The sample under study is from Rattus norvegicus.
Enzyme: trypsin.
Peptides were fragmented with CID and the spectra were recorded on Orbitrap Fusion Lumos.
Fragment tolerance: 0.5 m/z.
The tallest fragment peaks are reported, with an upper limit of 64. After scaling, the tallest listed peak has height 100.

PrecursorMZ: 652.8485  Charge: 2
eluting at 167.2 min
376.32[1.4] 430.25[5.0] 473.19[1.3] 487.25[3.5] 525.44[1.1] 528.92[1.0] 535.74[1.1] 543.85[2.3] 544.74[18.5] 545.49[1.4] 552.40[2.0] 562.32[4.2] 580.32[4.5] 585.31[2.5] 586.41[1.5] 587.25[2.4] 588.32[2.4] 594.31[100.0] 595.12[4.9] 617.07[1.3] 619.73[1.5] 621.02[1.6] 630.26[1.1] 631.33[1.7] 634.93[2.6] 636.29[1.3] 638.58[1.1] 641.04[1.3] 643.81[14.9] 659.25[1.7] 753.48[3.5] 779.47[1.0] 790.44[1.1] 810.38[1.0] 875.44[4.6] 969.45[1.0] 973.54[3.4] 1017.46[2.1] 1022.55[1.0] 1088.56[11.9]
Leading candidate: (tmt)-VTPPEGYDVV, probability 99%
Chemical formula: C57[13C]4H94N11[15N]O19
Intensity explained: 20%
From protein: PDZ and LIM domain protein 1 (Pdlim1, P52944)
Taxon: Rattus norvegicus
Peak annotations: precursor-H2O++ 643.81, b8 1088.56, b2 430.25, y8 875.44, b5 753.48, b7 973.54